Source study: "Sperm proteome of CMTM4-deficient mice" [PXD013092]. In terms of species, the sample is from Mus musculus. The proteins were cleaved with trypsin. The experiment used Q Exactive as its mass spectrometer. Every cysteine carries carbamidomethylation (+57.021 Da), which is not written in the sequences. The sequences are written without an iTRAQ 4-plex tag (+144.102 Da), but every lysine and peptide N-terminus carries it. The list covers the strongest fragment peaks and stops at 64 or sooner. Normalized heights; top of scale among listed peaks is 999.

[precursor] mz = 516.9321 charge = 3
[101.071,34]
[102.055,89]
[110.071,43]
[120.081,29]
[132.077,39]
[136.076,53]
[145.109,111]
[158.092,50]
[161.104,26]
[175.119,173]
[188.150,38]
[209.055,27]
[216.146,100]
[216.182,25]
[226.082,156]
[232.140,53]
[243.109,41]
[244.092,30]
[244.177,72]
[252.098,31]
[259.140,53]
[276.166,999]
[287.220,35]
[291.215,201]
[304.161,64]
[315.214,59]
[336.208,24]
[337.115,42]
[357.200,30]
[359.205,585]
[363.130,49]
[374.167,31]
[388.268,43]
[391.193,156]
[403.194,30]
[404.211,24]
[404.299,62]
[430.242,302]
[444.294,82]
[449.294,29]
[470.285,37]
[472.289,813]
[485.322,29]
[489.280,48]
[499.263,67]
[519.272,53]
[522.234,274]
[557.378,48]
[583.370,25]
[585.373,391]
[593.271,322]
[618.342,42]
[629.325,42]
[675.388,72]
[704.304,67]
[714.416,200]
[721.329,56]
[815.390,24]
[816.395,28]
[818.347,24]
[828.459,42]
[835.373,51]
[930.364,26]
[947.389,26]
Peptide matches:
- VDILENQAMDTR (high)
Calculated monoisotopic mass: 1547.7735 Da; Precursor error: +0.6 ppm; Cleavages seen: 11 of 11; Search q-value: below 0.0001; Organism: Mus musculus; Residues whose order the peaks leave open: none
Assignments: 276.166 is y2 | 472.289 is b3 | 359.205 is b2 | 585.373 is b4 | 593.271 is y5 | 522.234 is y4 | 714.416 is b5 | 175.119 is y1 | 226.082 is internal-EN-H2O | 391.193 is y3 | 145.109 is whole tag | 102.055 is imm E | 444.294 is a3 | 244.177 is b1 | 704.304 is y6-NH3 | 721.329 is y6 | 259.140 is y2-NH3 | 835.373 is y7 | 158.092 is y1-NH3 | 557.378 is a4 | 828.459 is b6 | 243.109 is internal-NQ | 101.071 is imm Q | 374.167 is y3-NH3 | 244.092 is internal-EN | 947.389 is y8-NH3 | 216.182 is a1 | 818.347 is y7-NH3